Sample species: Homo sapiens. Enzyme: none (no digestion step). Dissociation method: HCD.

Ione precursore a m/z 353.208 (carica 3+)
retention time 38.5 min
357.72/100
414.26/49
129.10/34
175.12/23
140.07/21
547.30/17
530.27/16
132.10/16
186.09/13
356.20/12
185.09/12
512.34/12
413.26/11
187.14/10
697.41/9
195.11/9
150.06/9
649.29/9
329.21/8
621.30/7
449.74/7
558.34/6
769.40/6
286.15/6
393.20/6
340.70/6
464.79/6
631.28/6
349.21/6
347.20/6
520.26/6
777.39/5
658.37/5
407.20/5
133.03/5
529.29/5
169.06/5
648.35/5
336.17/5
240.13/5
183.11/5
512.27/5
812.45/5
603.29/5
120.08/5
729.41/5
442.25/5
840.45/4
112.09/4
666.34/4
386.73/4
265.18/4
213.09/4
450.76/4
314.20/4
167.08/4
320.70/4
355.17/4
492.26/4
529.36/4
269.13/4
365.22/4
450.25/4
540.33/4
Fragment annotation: 175.12 y1 +R, 529.36 y4 +VVR, 265.18 y4(2+), 329.21 y5(2+) +Q, 357.72 y6(2+) +G, 414.26 y7(2+) +L, 464.79 y8(2+) +T, 442.25 b8(2+), 314.20 y2-NH3, 413.26 y3-NH3, 512.34 y4-NH3, 320.70 y5-NH3(2+), 697.41 y6-NH3, 349.21 y6-NH3(2+), 213.09 b2-H2O, 186.09 GQ internal, 112.09 Imm-R-NH3
Candidate: ETLGQVVRR
Chance of being right: 0.99
Mods: none | Theoretical neutral mass: 1056.6040 Da | Intensity explained: 43% | Bonds covered: 6 of 8 | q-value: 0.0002 | Protein match: RAS protein activator like-3 (RASAL3, Q86YV0) | Protein positions: 523-531 | Taxon: Homo sapiens | Measured neutral mass: 1056.602 Da | Stretches of unproven order: V6-R8